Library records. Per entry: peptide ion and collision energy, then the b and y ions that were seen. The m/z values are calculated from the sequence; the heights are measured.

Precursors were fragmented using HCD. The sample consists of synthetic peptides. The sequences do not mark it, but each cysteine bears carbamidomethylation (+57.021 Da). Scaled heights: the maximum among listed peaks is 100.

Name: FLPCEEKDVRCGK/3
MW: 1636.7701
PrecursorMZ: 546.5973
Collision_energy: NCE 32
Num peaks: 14
147.11 2 y1
261.16 8 b2
310.17 18 y5^2
364.16 1 y3
520.27 2 y4
560.77 3 y9^2
619.33 7 y5
640.79 17 y10^2
689.32 100 y11^2
734.36 4 y6
745.86 2 y12^2
862.46 2 y7
991.50 2 y8
1120.54 3 y9

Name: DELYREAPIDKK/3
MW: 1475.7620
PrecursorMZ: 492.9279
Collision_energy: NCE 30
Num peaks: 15
147.11 8 y1
245.08 52 b2
275.21 36 y2
300.69 24 y5^2
358.16 4 b3
390.23 12 y3
403.69 8 b6^2
478.78 8 y8^2
503.32 8 y4
560.31 52 y9^2
600.37 48 y5
616.85 100 y10^2
681.37 8 y11^2
806.37 12 b6
877.41 12 b7

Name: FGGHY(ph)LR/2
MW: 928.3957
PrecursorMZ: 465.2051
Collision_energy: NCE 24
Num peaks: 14
175.12 4 y1
205.10 8 b2
262.12 3 b3
288.20 6 y2
334.65 33 y4^2
363.16 58 y5^2
391.67 100 y6^2
399.18 7 b4
531.23 25 y3
642.21 4 b5
668.29 8 y4
725.31 14 y5
755.29 3 b6
782.33 19 y6

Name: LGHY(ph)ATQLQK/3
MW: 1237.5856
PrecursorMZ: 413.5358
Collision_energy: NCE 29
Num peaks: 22
147.11 91 y1
154.59 3 b3^2
171.11 3 b2
194.63 3 y3^2
275.17 35 y2
276.10 3 b4^2
308.17 36 b3
311.62 7 b5^2
362.15 17 b6^2
388.26 71 y3
426.18 18 b7^2
516.31 31 y4
534.75 12 y8^2
551.20 33 b4
563.26 100 y9^2
617.36 31 y5
622.24 50 b5
688.40 11 y6
723.29 22 b6
851.34 51 b7
931.43 24 y7
964.43 7 b8

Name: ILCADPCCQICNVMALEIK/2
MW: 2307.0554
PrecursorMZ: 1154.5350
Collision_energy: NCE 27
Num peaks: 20
227.18 5 b2
260.20 6 y2
387.21 16 b3
389.24 17 y3
502.32 8 y4
573.27 21 b5
573.36 13 y5
704.40 19 y6
868.40 100 y14^2
917.51 6 y8
925.92 7 y15^2
1041.45 14 y17^2
1077.54 22 y9
1190.63 13 y10
1231.53 5 b10
1318.69 7 y11
1478.72 7 y12
1604.67 6 b13
1735.80 54 y14
1850.83 13 y15

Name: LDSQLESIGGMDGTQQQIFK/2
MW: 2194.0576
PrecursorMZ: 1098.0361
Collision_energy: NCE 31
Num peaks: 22
147.11 8 y1
229.12 18 b2
294.18 22 y2
316.15 9 b3
407.27 8 y3
444.21 29 b4
535.32 13 y4
557.29 14 b5
663.38 18 y5
686.34 10 b6
773.37 5 b7
791.44 9 y6
892.49 4 y7
949.51 36 y8
1064.54 18 y9
1195.58 9 y10
1252.60 24 y11
1309.62 100 y12
1422.70 22 y13
1509.74 29 y14
1638.78 15 y15
1751.86 5 y16